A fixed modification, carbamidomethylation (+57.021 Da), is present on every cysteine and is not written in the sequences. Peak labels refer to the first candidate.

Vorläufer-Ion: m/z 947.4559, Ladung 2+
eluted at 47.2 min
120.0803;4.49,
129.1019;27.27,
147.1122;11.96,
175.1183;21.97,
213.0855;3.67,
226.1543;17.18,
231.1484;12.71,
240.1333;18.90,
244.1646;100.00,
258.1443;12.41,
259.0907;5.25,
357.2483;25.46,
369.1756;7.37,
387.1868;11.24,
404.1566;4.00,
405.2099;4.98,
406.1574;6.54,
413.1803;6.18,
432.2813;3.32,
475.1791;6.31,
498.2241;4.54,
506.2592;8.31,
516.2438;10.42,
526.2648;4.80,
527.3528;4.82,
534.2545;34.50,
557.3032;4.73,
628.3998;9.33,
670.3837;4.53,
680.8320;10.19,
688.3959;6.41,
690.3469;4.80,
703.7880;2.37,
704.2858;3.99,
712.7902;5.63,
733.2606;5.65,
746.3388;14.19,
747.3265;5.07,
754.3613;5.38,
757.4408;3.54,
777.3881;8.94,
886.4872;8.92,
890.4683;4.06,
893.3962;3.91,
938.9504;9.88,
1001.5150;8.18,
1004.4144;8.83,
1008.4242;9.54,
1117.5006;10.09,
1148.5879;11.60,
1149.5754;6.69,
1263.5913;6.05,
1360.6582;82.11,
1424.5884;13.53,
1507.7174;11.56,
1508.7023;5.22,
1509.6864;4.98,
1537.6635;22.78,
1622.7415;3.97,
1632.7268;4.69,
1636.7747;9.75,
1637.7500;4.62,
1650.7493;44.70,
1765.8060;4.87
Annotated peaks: y(1) 147.1122, y(2) 244.1646, y(3) 357.2483, y(5) 527.3528, y(6) 628.3998, y(7) 757.4408, y(8) 886.4872, y(9) 1001.5150, y(10) 1148.5879, y(11) 1263.5913, y(12) 1360.6582, y(12)^2 680.8320, y(13) 1507.7174, y(13)^2 754.3613, y(14) 1636.7747, y(15) 1765.8060, b(2) 258.1443, b(3) 387.1868, b(4) 534.2545, b(6) 746.3388, b(7) 893.3962, b(8) 1008.4242, b(12) 1424.5884, b(12)^2 712.7902, b(13) 1537.6635, b(14) 1650.7493, y(1)-H2O 129.1019, y(2)-H2O 226.1543, b(2)-H2O 240.1333, b(3)-H2O 369.1756, b(4)-H2O 516.2438, b(12)-H2O^2 703.7880, b(12)-NH3^2 704.2858, b(14)-H2O 1632.7268, a(4) 506.2592, precursor-NH3^2 938.9504, internal PD 213.0855, internal EE 259.0907, internal EEF 406.1574, internal PDFD 475.1791, internal PDFDEE 733.2606, Imm-F 120.0803
Proposed peptide: KEEFPDFDEETGILPK (confident, 99%)
Chemical formula: C86H128N18O30
Explained intensity: 81%
Bonds covered: 15 of 15
Protein: ATP-dependent RNA helicase DHX8 (DHX8, Q14562)
Residues: 413-428
Protein's organism: Homo sapiens
Neutral mass: 1892.897 Da
Stretches of unproven order: none

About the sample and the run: The biological material was derived from Homo sapiens. Spectra were acquired by HCD fragmentation.